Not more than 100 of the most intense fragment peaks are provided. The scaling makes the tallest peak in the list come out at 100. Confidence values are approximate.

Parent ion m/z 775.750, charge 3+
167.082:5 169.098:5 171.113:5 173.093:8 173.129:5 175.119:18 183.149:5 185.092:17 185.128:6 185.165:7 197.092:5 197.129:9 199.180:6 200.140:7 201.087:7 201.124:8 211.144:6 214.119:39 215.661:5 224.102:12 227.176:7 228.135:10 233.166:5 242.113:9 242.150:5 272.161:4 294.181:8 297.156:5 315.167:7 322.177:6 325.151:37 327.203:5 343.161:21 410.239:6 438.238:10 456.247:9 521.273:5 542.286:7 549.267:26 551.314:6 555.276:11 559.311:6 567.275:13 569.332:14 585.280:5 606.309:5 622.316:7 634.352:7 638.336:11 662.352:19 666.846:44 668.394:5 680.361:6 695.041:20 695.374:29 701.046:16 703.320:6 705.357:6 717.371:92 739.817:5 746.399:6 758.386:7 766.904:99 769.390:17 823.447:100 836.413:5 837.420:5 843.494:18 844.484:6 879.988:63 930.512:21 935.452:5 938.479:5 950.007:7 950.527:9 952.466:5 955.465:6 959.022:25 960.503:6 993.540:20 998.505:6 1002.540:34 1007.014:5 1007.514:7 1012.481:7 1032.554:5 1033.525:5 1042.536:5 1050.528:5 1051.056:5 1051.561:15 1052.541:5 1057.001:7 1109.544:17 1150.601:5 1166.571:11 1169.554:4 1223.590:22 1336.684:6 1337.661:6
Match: (-17.03)-QLPSGTLLVTGPYSVNGVPMRR
ID confidence: 99%
Modifications: cyclisation to pyroglutamate on the N-terminus
Elemental formula: C103H169N29O30S
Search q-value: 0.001
Source protein: 60S ribosomal protein L6 (Esi_0055_0025, D7G468)
Position in protein: 61-82
Taxon: Ectocarpus siliculosus
Residues whose order the peaks leave open: Q1-L2, P12-V18, P19-R21
Peak identities:
| m/z | ion |
|---|---|
| 167.082 | internal-PS-H2O |
| 173.129 | internal-VT-CO |
| 175.119 | y1 |
| 183.149 | internal-LP-CO |
| 185.092 | internal-PS |
| 197.129 | a2 |
| 199.180 | internal-LL-CO |
| 201.124 | internal-VT |
| 211.144 | internal-LP |
| 214.119 | internal-VN |
| 224.102 | internal-PSG-H2O |
| 227.176 | internal-LL |
| 242.113 | internal-PSG |
| 272.161 | internal-GTL |
| 294.181 | a3 |
| 322.177 | b3 |
| 343.161 | internal-PSGT |
| 456.247 | y8-NH3++ |
| 542.286 | y4-NH3 |
| 549.267 | b6-H2O |
| 559.311 | y4 |
| 567.275 | b6 |
| 569.332 | internal-PSGTLL |
| 638.336 | y11++ |
| 662.352 | b7-H2O |
| 666.846 | y12++ |
| 680.361 | b7 |
| 701.046 | y20+++ |
| 717.371 | y13++ |
| 758.386 | y14-NH3++ |
| 766.904 | y14++ |
| 823.447 | y15++ |
| 879.988 | y16++ |
| 930.512 | y17++ |
| 959.022 | y18++ |
| 993.540 | y19-H2O++ |
| 1002.540 | y19++ |
| 1051.056 | y20++ |

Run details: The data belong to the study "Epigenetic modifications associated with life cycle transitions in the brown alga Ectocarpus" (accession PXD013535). Species: Ectocarpus siliculosus. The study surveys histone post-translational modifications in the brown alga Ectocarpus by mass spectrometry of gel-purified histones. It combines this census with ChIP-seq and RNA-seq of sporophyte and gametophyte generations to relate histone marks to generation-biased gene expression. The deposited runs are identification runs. Experimental condition: strain: Ec32; material: histones from isolated nuclei; extract: acid-extracted histones, SDS-PAGE gel band, protease digest. Proteins were cut into peptides with trypsin. Which instrument and fragmentation? Q Exactive HF-X and HCD.